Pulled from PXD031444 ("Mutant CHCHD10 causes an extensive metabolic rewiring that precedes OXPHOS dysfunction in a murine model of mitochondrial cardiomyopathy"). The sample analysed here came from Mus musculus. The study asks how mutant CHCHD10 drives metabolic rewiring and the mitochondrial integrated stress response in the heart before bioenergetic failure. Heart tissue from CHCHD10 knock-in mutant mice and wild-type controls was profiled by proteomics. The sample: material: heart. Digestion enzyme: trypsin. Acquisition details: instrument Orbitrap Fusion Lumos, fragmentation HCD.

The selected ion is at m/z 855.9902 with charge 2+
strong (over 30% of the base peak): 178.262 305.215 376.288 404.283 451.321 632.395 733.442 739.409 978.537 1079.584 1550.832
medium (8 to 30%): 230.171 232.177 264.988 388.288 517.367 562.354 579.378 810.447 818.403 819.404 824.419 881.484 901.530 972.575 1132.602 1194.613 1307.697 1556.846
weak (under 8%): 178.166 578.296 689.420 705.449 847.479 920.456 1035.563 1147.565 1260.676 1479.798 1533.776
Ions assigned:
| m/z | ion |
|---|---|
| 305.215 | intact tag |
| 376.288 | a1 |
| 404.283 | b1 |
| 451.321 | y1 |
| 517.367 | b2 |
| 562.354 | y2-NH3 |
| 579.378 | y2 |
| 632.395 | b3 |
| 705.449 | a4 |
| 733.442 | b4 |
| 739.409 | y3 |
| 810.447 | y4 |
| 847.479 | precursor-NH3^2+ |
| 881.484 | y5 |
| 901.530 | b6 |
| 972.575 | b7 |
| 978.537 | y6 |
| 1079.584 | y7 |
| 1132.602 | b8 |
| 1194.613 | y8 |
| 1307.697 | y9 |
ID: [TMTpro]-VLDTPAAC[Carbamidomethyl]QK[TMTpro] - 99%
Modifications: a TMTpro tag on the N-terminus, carbamidomethylation on C8 and a TMTpro tag on K10
Calculated mass: 1709.9631 Da
Bonds covered: 9 of 9
Source protein: Titin (Ttn, A2ASS6)
Measured neutral mass: 1709.966 Da